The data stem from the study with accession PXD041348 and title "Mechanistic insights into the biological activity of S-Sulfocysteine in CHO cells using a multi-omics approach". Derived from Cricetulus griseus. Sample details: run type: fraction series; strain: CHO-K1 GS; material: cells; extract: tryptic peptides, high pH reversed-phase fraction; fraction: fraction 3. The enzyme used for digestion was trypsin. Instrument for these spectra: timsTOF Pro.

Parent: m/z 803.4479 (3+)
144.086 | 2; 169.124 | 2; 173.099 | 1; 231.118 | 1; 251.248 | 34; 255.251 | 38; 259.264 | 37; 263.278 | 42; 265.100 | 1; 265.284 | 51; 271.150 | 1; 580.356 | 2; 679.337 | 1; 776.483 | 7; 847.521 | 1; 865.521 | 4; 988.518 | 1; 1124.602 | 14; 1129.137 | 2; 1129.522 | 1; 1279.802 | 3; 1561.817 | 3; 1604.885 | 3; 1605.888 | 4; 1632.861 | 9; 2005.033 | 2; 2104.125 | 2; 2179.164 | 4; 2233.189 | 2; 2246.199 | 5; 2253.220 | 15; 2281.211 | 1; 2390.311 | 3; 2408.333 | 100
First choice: (tmtpro)-VC(cam)DATYDK(tmtpro)APVEK(tmtpro)
Reliability: 90%
Alternative assignments: -
Molecular formula: C88[13C]21H177N19[15N]6O32S
Intensity explained: 33%
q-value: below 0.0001
Order not shown by the fragments: C2-D3, A4-D7, P10-V11, E12-K13
Fragment ions: y2 +EK(tmtpro) 580.36; y4 +PV 776.48; y5 +A 847.52; y6 +K(tmtpro) 1279.80; y12 2005.03; b3 +(tmtpro)-VC(cam)D 679.34; b7 1129.52; b8 +K(tmtpro) 1561.82; b9 +A 1632.86; precursor 2408.33